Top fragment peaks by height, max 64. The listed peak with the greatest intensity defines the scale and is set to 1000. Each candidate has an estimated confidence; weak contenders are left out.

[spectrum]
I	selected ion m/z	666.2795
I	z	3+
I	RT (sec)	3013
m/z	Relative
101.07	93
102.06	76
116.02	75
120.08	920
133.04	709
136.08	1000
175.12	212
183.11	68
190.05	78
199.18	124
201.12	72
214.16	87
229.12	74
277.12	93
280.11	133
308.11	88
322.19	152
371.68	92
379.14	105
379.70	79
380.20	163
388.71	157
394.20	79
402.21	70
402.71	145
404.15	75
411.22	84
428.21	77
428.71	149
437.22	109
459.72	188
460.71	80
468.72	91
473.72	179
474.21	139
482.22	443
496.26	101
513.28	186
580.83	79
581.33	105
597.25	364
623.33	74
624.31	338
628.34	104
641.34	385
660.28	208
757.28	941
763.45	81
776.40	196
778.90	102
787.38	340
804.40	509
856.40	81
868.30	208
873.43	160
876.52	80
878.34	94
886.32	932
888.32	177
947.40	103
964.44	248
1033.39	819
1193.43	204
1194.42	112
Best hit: QLRDQYC(+57.02)FEC(+57.02)DC(+57.02)FR (99%)
Modifications: carbamidomethylation on C7, carbamidomethylation on C10 and carbamidomethylation on C12
Monoisotopic mass: 1995.8026 Da
Precursor error: +7.0 ppm
Cleavages seen: 11 of 13
Protein: Histone-lysine N-methyltransferase SMYD3 (SMYD3, Q9H7B4)
Residues: 252-265
Species: Homo sapiens
Measured neutral mass: 1995.817 Da
Matched peaks: 175.12 (y1), 322.19 (y2), 482.22 (y3), 597.25 (y4), 757.28 (y5), 379.14 (y5^2), 886.32 (y6), 1033.39 (y7), 1193.43 (y8), 878.34 (y12^2), 513.28 (b4), 641.34 (b5), 804.40 (b6), 402.71 (b6^2), 964.44 (b7), 868.30 (y6-18), 496.26 (b4-17), 623.33 (b5-18), 624.31 (b5-17), 787.38 (b6-17), 394.20 (b6-17^2), 947.40 (b7-17), 473.72 (b7-18^2), 474.21 (b7-17^2), 101.07 (a1), 214.16 (a2), 776.40 (a6), 660.28 (prec-18^3), 277.12 (internal FE), 280.11 (internal C(+57.02)F-28), 308.11 (internal C(+57.02)F), 102.06 (Imm-E), 120.08 (Imm-F), 133.04 (Imm-C(cam)), 136.08 (Imm-Y)

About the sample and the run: The sample material stems from Homo sapiens. Recorded for this sample: extract: whole proteome; method: triplex SILAC (light/medium/heavy), basic reversed-phase fractionation, Q Exactive; silac mix: light DMSO, medium lenalidomide 1 uM, heavy lenalidomide 10 uM; fraction: 22. Proteolysis was carried out with trypsin. Fragmentation | HCD.